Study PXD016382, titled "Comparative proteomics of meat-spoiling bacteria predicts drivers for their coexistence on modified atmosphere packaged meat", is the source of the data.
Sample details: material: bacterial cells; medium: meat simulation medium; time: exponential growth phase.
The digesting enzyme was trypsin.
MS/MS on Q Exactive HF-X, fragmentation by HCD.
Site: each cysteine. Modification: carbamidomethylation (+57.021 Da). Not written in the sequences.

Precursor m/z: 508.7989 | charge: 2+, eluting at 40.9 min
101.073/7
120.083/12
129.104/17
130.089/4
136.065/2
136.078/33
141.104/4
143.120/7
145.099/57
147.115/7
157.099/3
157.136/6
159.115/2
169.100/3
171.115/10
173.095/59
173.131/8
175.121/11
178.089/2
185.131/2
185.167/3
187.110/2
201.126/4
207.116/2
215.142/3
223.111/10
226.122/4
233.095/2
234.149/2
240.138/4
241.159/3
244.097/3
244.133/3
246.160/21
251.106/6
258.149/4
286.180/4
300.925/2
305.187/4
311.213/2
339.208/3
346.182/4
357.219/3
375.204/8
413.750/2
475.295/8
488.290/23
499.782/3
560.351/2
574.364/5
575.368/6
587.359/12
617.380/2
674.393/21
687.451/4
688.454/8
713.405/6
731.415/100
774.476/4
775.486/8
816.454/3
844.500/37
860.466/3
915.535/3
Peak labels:
* 175.121 = y1+ +R
* 246.160 = y2+ +A
* 375.204 = y3+ +E
* 488.290 = y4+ +I
* 587.359 = y5+ +V
* 674.393 = y6+ +S
* 731.415 = y7+ +G
* 844.500 = y8+ +I
* 915.535 = y9+ +A
* 173.095 = b2+ +TA
* 286.180 = b3+ +I
* 713.405 = y7-H2O+
* 413.750 = y8-H2O++
* 145.099 = a2+
* 143.120 = int. IG-CO
* 157.136 = int. AI-CO
* 159.115 = int. SV-CO
* 169.100 = int. SV-H2O
* 171.115 = int. IG
* 185.131 = int. AI
* 187.110 = int. SV
* 226.122 = int. GSV-H2O
* 240.138 = int. IGS-H2O
* 244.133 = int. GSV
* 258.149 = int. IGS
* 357.219 = int. IGSV
Match: TAIGSVIEAR
Conf.: 99%
Alternative assignments: -
Mods: none
Formula: C43H77N13O15
Precursor mass error: +16.7 ppm
Explained intensity: 66%
Bonds covered: 9 of 9
Source protein: Translation initiation factor IF-2 (infB, A0A1D2K5S3)
Protein positions: 450-459
Species: Brochothrix thermosphacta